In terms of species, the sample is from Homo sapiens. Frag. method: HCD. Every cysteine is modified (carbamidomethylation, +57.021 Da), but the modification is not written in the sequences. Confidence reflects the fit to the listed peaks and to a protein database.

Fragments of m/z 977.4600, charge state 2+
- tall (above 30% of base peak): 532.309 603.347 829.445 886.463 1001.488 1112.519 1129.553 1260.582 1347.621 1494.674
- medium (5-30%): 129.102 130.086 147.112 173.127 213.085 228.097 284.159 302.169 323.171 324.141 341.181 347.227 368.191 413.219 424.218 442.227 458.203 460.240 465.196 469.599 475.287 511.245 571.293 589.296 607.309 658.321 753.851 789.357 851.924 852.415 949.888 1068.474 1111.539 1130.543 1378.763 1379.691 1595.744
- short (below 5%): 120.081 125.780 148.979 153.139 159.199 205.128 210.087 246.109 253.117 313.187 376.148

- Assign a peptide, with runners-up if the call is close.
  - GTSLTFSMQDGPEAGQTVK (0.99)

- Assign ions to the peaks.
  147.112 y1 | 347.227 y3 | 475.287 y4 | 532.309 y5 | 603.347 y6 | 829.445 y8 | 886.463 y9 | 1001.488 y10 | 1129.553 y11 | 1260.582 y12 | 1347.621 y13 | 1494.674 y14 | 1595.744 y15 | 246.109 b3 | 460.240 b5 | 607.309 b6 | 1068.474 b10 | 129.102 y1-H2O | 130.086 y1-NH3 | 1111.539 y11-H2O | 1112.519 y11-NH3 | 789.357 y15-H2O 2+ | 228.097 b3-H2O | 341.181 b4-H2O | 442.227 b5-H2O | 589.296 b6-H2O | 284.159 internal TSL-H2O | 302.169 internal TSL | 120.081 immonium F

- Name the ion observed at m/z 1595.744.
  That peak, m/z 1595.744, is y15: the last 15 residues (TFSMQDGPEAGQTVK), charge 1+.

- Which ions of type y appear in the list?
  y1, y3, y4, y5, y6, y8, y9, y10, y11, y12, y13, y14 and y15.

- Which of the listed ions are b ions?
  b3, b5, b6 and b10.